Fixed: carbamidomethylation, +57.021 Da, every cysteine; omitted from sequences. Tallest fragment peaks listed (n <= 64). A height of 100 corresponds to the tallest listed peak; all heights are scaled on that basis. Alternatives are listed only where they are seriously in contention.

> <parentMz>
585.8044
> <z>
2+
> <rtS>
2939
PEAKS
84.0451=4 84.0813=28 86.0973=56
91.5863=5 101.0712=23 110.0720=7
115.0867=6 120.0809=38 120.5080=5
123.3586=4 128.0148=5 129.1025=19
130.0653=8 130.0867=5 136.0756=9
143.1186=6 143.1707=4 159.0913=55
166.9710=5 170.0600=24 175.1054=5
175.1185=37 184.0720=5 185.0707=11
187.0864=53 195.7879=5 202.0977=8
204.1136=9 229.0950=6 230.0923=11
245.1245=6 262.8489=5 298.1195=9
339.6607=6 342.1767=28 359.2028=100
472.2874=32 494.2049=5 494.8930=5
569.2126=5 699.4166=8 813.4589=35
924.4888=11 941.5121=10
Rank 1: [Carbamyl]-WQNNLLPSR
ID confidence: confident, 99%
PTMs: carbamylation on the N-terminus
Formula: C51H79N17O15
Theoretical neutral mass: 1169.5942 Da
Mass error: +0.1 ppm
Bonds covered: 6 of 8
From protein: Small ribosomal subunit protein uS8 (RPS15A, P62244)
Observed mass: 1169.594 Da
Order taken from the database: N4-L5, P7-S8
Marked peaks:
ion	m/z
y3	359.2028
imm. L/I	86.0973
imm. W	159.0913
y1	175.1185
y7	813.4589
y4	472.2874
y3-NH3	342.1767
imm. Q	101.0712
y8-NH3	924.4888
b1	230.0923
y8	941.5121
y6	699.4166
a1	202.0977
y2-NH3	245.1245
internal NN	229.0950
b4-NH3	569.2126
imm. Q-NH3	84.0451

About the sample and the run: The origin of the sample is Homo sapiens. The sample: material: lung tissue; clinical group: lung squamous cell carcinoma tumor; method: label-free LC-MS/MS, Q Exactive, basic reversed-phase fractionation; fraction: bRPLC fraction 01. The protease used was trypsin. Fragmentation: HCD.